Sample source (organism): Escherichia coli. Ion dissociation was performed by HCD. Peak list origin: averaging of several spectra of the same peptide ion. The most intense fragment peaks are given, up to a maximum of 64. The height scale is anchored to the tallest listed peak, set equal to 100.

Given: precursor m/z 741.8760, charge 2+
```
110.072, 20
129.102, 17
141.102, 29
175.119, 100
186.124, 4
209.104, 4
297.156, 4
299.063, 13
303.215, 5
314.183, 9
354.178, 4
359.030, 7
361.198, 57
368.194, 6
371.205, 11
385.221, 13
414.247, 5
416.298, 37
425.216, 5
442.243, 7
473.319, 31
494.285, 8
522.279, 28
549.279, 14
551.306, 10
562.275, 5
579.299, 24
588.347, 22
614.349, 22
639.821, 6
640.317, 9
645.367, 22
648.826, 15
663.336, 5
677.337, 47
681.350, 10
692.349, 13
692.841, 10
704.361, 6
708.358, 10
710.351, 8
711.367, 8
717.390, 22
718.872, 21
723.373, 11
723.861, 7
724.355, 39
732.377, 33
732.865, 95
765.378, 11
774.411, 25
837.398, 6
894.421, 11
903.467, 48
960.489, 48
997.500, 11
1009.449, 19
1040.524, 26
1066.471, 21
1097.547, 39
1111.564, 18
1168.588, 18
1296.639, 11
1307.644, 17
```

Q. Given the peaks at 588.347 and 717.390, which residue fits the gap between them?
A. The match is glutamate (E): gap 129.043, residue mass 129.043.

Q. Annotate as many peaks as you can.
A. 175.119 = y1 +R, 303.215 = y2 +K, 416.298 = y3 +I, 588.347 = y5 +GD, 717.390 = y6 +E, 186.124 = b2 +KG, 314.183 = b3 +Q, 385.221 = b4 +A, 522.279 = b5 +H, 640.317 = y10-H2O++, 297.156 = b3-NH3, 368.194 = b4-NH3, 494.285 = a5, 732.865 = precursor-H2O++, 110.072 = imm H

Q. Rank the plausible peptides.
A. KGQAHW[Carboxymethyl]EGDIKR
Confidence in the match: 99%

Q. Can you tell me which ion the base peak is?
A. m/z 175.119 is y1: the last residue (R), charge 1+.